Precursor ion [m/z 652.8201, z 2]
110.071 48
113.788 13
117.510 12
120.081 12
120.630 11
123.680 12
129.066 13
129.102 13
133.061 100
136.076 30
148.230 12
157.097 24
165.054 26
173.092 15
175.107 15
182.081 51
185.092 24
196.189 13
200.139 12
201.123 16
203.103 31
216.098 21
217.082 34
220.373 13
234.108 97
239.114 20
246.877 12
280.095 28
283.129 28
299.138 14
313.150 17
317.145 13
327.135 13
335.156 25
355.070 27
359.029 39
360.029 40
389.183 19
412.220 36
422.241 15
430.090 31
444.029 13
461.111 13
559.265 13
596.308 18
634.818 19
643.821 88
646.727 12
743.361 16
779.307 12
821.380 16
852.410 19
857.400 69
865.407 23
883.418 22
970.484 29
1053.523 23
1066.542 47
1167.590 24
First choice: SPQVTTENITTN, probability 0.99
Modified residues: none
Share of listed intensity explained: 40%
Cleavages seen: 8 of 11
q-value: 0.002
Source protein: Proliferation marker protein Ki-67 (Mki67, E9PVX6)
Position in protein: 1000-1011
Observed mass: 1303.626 Da
Peptide ends: one end was not made by the enzyme
Residues whose order the peaks leave open: S1-P2, T5-E7
Ion assignments:
- 133.061: y1
- 157.097: a2
- 175.107: int TT-CO
- 185.092: b2
- 201.123: int VT
- 203.103: int TT
- 216.098: y2-H2O
- 217.082: y2-NH3
- 234.108: y2
- 313.150: b3
- 317.145: y3-H2O
- 335.156: y3
- 412.220: b4
- 596.308: b6-H2O
- 743.361: b7
- 857.400: b8
- 970.484: b9
- 1053.523: b10-H2O

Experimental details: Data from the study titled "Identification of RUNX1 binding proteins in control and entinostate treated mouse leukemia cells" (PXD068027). Organism: Mus musculus. Nuclear lysate anti-RUNX1 immunoprecipitation; chloroform/methanol cleanup, DTT/iodoacetamide, trypsin digestion, C18 cleanup; nano-LC C18 50 cm, 155 min gradient. Peptides were produced with trypsin as the protease. These are HCD spectra acquired on Orbitrap Fusion Lumos.